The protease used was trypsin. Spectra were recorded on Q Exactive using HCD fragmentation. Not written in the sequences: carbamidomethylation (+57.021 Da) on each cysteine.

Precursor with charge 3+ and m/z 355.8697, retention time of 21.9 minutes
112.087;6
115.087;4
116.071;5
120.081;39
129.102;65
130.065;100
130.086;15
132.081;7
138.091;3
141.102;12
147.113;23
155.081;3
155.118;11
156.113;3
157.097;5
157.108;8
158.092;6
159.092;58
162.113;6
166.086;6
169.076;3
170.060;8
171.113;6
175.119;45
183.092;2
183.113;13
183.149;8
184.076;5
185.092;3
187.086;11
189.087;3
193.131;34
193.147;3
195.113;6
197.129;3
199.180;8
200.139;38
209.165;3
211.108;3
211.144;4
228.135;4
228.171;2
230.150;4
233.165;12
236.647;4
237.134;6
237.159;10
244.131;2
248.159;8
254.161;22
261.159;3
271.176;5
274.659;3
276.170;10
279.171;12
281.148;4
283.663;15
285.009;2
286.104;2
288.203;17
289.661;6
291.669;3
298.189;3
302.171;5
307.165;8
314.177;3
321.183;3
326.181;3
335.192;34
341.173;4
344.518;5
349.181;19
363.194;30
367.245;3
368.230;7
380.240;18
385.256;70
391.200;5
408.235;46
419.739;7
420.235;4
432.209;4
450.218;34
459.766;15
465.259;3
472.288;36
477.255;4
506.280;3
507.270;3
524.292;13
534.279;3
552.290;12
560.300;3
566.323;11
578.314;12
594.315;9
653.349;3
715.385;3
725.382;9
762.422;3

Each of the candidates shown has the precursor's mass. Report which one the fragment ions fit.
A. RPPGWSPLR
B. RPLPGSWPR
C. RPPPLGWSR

RPPGWSPLR, labeled A. b and y ions matched to peaks: 11 for A, 4 for B and 3 for C.

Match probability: 0.99
Ion assignments:
- R-NH3 immonium, 112.09
- y1-H2O, 157.11
- y1-NH3, 158.09
- W immonium, 159.09
- y1, 175.12
- y3^2+, 193.13
- y4-NH3^2+, 228.14
- y4^2+, 236.65
- b2-NH3, 237.13
- b2, 254.16
- y2-NH3, 271.18
- y2, 288.20
- b6^2+, 341.17
- y3-H2O, 367.25
- y3-NH3, 368.23
- a4, 380.24
- y3, 385.26
- b4, 408.24
- y4, 472.29
- a5, 566.32
- b5, 594.32
- y6, 715.39